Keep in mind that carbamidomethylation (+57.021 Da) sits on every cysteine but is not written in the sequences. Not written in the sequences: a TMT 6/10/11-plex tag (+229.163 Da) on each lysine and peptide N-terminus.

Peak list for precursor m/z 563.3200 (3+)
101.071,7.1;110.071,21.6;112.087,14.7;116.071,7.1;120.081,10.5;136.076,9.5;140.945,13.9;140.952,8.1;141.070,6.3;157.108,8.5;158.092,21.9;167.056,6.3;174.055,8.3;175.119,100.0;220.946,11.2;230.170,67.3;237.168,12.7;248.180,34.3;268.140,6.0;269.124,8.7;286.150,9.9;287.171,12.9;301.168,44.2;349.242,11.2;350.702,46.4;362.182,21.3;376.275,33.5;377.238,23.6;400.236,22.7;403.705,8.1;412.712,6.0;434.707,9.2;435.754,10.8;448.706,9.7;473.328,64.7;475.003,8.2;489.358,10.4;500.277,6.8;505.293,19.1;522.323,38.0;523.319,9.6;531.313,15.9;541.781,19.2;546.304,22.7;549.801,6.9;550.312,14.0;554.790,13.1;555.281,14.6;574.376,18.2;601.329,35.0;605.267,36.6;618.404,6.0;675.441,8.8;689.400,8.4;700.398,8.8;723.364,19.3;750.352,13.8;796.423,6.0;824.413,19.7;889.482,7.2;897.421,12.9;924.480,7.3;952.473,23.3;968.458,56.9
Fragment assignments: 376.275 is y1 +K, 473.328 is y2 +P, 237.168 is y2²⁺, 574.376 is y3 +T, 689.400 is y4 +N(deam), 889.482 is y6 +AE, 377.238 is b1 +F, 601.329 is b3 +SH, 301.168 is b3²⁺, 700.398 is b4 +V, 350.702 is b4²⁺, 400.236 is b5²⁺ +V, 435.754 is b6²⁺ +A, 500.277 is b7²⁺ +E, 349.242 is a1, 110.071 is immonium H, 120.081 is immonium F, 230.170 is whole tag
Rank 1: FSHVVAEN(deam)TPK
Probability correct: 99%
PTMs: deamidation on N8; Elemental formula: C71[13C]8H124N16[15N]2O22; Theoretical neutral mass: 1686.9347 Da; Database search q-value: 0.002; Protein: C4-dicarboxylate ABC transporter (DQK91_02275, A0A6P1ZQB6); Observed mass: 1686.938 Da; Residues the ladder does not order: S2-H3

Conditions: This sample is of Oceanidesulfovibrio marinus origin. Experimental condition: run type: fraction series; strain: CS1; material: cells. The proteins underwent trypsin digestion. Mass spectrometer: Q Exactive Plus. Fragmentation method: HCD.